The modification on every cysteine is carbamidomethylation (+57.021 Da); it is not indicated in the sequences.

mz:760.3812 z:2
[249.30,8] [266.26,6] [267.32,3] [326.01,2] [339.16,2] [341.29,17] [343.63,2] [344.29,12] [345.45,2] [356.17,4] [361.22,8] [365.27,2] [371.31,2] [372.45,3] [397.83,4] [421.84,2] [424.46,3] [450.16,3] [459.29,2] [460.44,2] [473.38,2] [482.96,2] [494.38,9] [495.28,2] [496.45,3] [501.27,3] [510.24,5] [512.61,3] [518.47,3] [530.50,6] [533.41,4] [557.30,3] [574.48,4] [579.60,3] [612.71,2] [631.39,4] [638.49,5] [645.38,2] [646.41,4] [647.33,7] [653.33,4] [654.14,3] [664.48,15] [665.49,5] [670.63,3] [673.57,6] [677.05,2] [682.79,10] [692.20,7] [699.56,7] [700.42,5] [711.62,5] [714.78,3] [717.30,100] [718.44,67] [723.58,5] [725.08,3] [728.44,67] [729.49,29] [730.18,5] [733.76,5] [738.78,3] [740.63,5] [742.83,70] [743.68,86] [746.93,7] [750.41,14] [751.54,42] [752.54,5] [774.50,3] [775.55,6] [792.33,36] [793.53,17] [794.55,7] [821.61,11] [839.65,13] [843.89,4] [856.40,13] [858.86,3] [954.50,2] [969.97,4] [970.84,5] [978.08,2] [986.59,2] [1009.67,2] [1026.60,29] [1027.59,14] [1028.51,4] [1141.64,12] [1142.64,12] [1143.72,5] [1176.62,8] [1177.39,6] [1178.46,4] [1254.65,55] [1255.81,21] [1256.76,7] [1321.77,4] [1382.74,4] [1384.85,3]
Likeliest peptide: HQLDGLQPGTEYR[+6.0201] (0.99)
Calculated monoisotopic mass: 1518.7522 Da
Matched intensity: 41%
Bond coverage: 10 of 12
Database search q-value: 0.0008
Identified fragments: 344.29 y2 | 473.38 y3 | 574.48 y4 | 631.39 y5 | 728.44 y6 | 856.40 y7 | 1026.60 y9 | 1141.64 y10 | 1254.65 y11 | 1382.74 y12 | 266.26 b2 | 494.38 b4 | 664.48 b6 | 792.33 b7 | 1176.62 b11 | 557.30 y4-NH3 | 361.22 b3-H2O | 533.41 b5-H2O | 646.41 b6-H2O | 647.33 b6-NH3 | 774.50 b7-H2O | 1321.77 b12-H2O | 751.54 p-H2O^2+ | 495.28 b4 isotope | 665.49 b6 isotope | 729.49 y6 isotope | 793.53 b7 isotope | 1027.59 y9 isotope | 1255.81 y11 isotope

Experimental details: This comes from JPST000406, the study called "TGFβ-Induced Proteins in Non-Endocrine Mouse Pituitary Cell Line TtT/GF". The biological material was derived from Mus musculus. The sample: strain: TtT/GF; material: cultured cells; silac mix: vehicle (light) and TGFβ (heavy); fraction: fraction 6. Protease: trypsin. These spectra were measured on LTQ Orbitrap. The fragment scans are low resolution (about ±0.5 m/z).